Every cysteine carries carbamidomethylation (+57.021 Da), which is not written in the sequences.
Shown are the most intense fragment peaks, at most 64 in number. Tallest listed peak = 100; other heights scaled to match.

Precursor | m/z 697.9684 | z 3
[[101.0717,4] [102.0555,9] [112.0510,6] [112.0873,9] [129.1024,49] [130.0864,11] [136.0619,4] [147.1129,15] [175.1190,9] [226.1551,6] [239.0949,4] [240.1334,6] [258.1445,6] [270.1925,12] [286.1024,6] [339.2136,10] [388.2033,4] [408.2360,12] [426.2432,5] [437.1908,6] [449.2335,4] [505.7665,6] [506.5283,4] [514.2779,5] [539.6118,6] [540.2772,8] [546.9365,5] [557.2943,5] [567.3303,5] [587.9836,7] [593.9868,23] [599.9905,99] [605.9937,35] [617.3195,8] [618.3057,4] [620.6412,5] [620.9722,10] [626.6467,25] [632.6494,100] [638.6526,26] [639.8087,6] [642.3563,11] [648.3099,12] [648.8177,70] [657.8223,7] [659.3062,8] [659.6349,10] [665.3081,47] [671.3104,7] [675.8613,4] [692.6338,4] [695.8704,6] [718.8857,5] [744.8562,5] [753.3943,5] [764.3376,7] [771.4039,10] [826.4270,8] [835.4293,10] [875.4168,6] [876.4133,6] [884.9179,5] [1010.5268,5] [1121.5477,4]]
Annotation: -
Peptide call: unidentified

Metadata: The material is from Homo sapiens. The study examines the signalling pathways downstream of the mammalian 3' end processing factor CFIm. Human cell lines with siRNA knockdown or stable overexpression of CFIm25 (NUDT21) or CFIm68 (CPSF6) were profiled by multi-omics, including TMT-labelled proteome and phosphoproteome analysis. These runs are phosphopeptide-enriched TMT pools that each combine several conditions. Recorded for this sample: material: cultured cells (cell line). Source instrument: Q Exactive HF.